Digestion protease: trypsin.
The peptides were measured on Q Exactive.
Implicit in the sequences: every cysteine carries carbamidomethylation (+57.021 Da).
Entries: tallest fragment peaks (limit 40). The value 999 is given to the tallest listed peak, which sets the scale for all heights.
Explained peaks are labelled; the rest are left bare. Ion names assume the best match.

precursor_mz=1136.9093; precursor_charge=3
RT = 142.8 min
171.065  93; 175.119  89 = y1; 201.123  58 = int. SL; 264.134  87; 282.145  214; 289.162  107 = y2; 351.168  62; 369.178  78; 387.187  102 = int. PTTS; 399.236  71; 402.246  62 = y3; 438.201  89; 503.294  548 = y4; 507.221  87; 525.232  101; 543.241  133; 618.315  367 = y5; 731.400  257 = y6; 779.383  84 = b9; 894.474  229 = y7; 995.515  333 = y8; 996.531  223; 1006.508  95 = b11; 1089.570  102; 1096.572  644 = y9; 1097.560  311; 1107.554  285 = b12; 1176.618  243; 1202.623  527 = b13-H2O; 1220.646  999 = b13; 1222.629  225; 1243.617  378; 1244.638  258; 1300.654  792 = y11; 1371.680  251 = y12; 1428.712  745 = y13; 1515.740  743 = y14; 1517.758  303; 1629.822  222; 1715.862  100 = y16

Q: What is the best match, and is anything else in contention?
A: AGGAGIQSHLNTIPTTSSSLSGAGFTTYLDTINR
Chance of being right: 0.99

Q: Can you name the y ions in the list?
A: y1, y2, y3, y4, y5, y6, y7, y8, y9, y11, y12, y13, y14 and y16.

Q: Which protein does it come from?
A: Diatom pyrenoid component 2 domain-containing protein (THAPSDRAFT_1786, B8BRY1, Thalassiosira pseudonana), residues 242 to 275.

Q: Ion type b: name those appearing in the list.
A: b9, b11, b12 and b13.